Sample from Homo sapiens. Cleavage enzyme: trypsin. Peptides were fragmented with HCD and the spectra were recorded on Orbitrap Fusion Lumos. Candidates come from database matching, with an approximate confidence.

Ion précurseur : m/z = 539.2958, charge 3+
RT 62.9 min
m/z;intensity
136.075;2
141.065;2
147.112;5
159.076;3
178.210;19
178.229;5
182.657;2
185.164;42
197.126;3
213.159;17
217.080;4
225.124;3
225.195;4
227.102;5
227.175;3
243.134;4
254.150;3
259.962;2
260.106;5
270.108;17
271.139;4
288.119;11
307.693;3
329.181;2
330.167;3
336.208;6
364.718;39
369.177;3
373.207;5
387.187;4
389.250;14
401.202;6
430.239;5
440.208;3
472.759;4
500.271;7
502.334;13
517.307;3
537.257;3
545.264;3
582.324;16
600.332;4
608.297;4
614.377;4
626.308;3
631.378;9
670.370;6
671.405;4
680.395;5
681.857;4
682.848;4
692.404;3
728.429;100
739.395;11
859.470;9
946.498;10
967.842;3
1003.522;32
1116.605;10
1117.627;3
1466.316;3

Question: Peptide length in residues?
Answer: It has 14 residues.

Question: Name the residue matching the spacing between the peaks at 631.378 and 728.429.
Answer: Gap of 97.051 observed, consistent with residue mass 97.053 for proline (P).

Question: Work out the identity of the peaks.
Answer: 147.112: y1 +K | 389.250: y2 +K[GG] | 502.334: y3 +L | 631.378: y4 +E | 728.429: y5 +P | 364.718: y5 2+ | 859.470: y6 +M | 430.239: y6 2+ | 946.498: y7 +S | 1003.522: y8 +G | 1116.605: y9 +L | 213.159: b2 +VI | 500.271: b5 +ASE | 670.370: b7 +LG | 739.395: b8-H2O | 185.164: a2 | 141.065: internal AS-H2O | 159.076: internal AS | 217.080: internal SE | 225.124: internal EL-H2O | 227.102: internal PE | 243.134: internal EL | 270.108: internal ASE-H2O | 288.119: internal ASE | 330.167: internal SEL | 387.187: internal SELG | 401.202: internal IASE | 582.324: internal PELK[GG]

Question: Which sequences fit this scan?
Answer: VIASELGSMPELK[GG]K, 95%